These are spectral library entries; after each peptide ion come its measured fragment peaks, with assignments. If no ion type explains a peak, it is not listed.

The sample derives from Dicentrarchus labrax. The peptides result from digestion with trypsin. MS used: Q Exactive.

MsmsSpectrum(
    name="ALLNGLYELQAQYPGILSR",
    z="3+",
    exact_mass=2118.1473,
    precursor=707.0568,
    mz_values=[155.081,157.134,175.119,185.129,200.103,228.134,242.150,262.151,268.165,285.156,293.113,298.212,321.700,375.235,381.249,403.233,406.197,452.250,469.277,488.319,534.256,545.341,554.366,565.334,582.361,624.383,625.366,642.393,728.398,745.424,788.432,805.456,856.456,857.442,874.467,915.506,916.491,933.515,970.525,987.545,1004.552,1132.611,1245.694],
    intensity_values=[7,13,6,11,9,2,6,5,6,7,7,3,14,8,2,2,3,6,3,3,3,16,2,4,5,2,4,100,3,2,2,34,2,6,10,2,6,18,3,5,25,6,3],
    label=["internal-PG","a2","y1","b2","internal-QA","internal-LN","internal-LQ","y2","internal-PGI","internal-LNG","internal-YE","b3","y6^2","y3","internal-PGIL","y7^2","internal-LYE","b5-NH3","b5","y4","internal-YELQ","y5","a6","b6-NH3","b6","y6-H2O","y6-NH3","y6","b7-NH3","b7","y7-NH3","y7","b8-H2O","b8-NH3","b8","y8-H2O","y8-NH3","y8","b9-NH3","b9","y9","y10","y11"]
)
Confidence in the match: 99%

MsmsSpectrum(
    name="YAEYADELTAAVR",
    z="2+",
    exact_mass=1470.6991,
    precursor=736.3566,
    mz_values=[102.055,136.076,173.092,175.119,187.071,201.087,207.113,235.108,245.077,265.118,274.187,275.103,293.113,316.114,336.155,345.224,346.139,350.133,364.150,416.261,435.187,499.219,517.309,527.215,630.393,741.426,759.435,856.447,874.462,945.499,1108.562,1219.597,1237.606,1308.644,1309.645],
    intensity_values=[8,100,4,22,3,12,78,84,5,17,6,5,8,3,5,9,6,4,46,17,6,4,30,4,32,5,39,3,62,73,47,5,22,5,6],
    label=["Imm-E","Imm-Y","internal-TA","y1","internal-AD","internal-AE","a2","b2","internal-DE","internal-EY-CO","y2","internal-EY-H2O","internal-EY","internal-ADE","a3","y3","b3-H2O","internal-YAD","b3","y4","internal-AEYA","a4","y5","b4","y6","y7-H2O","y7","y8-H2O","y8","y9","y10","y11-H2O","y11","y12","y12 M+1"]
)
Confidence in the match: 99%

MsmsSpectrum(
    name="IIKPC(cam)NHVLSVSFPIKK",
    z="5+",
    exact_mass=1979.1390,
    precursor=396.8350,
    mz_values=[147.113,159.113,169.097,183.149,185.165,187.108,199.181,201.124,211.144,213.160,227.176,242.186,243.176,257.197,275.208,339.239,372.135,388.292,432.233,481.767,485.345,509.192,572.818,581.827,608.262,632.413,719.444,721.347,818.515,905.542,1018.630],
    intensity_values=[34,22,7,28,19,8,44,7,15,10,8,22,29,13,51,22,13,11,9,11,100,31,11,7,15,15,38,9,11,25,13],
    label=["y1","internal-SV-CO","internal-SV-H2O","internal-PI-CO","internal-VL-CO","internal-SV","a2","internal-LS","internal-PI","internal-VL","b2","internal-IK","y4^2","y2-H2O","y2","internal-IKP","internal-PC(cam)N","y3","b7^2","b8^2","y4","internal-PC(cam)NH","b10-H2O^2","b10^2","internal-PC(cam)NHV","y5","y6","internal-PC(cam)NHVL","y7","y8","y9"]
)
Confidence in the match: 99%